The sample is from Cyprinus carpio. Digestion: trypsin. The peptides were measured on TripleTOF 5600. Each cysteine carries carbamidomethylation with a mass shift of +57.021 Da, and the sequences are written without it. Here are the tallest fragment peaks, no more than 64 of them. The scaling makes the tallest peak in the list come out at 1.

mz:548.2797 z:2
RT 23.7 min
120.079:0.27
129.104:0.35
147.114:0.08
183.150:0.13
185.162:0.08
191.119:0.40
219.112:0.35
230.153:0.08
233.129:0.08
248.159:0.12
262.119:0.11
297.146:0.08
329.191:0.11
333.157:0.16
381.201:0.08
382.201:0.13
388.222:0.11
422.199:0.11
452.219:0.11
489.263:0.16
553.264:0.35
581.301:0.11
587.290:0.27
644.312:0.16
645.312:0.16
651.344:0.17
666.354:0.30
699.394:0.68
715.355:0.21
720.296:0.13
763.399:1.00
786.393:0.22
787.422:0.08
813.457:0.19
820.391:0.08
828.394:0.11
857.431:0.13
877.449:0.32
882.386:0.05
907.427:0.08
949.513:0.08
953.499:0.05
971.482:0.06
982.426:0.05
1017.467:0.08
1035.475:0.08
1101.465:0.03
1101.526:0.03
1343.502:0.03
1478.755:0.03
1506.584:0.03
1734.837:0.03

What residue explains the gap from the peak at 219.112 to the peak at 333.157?
Subtraction gives 114.045, which matches the residue mass of asparagine (N) (114.043).

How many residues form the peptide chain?
It has 10 residues.

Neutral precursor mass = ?
From (m/z − 1.00728) × 2 we get 1094.545 Da.

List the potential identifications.
AFNPITGM(ox)TK (0.99)

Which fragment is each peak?
y7	763.399
a2	191.119
y5	553.264
y1-H2O	129.104
b2	219.112
y8	877.449
y6	666.354
immonium F	120.079
b3	333.157
y5-CH4SO	489.263
y7²⁺	382.201
y2	248.159
int. FN	262.119
y4-CH4SO	388.222
y4	452.219
y1	147.114
y2-H2O	230.153

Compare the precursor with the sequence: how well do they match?
The error is +1.7 ppm relative to the theoretical m/z of 548.2788.

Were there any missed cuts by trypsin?
Zero.

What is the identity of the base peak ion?
The ion at m/z 763.399 is y7, corresponding to the last 7 residues (PITGMTK), charge 1+.

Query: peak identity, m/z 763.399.
m/z: 763.399 | Ion: y7 | Description: the last 7 residues (PITGMTK), charge 1+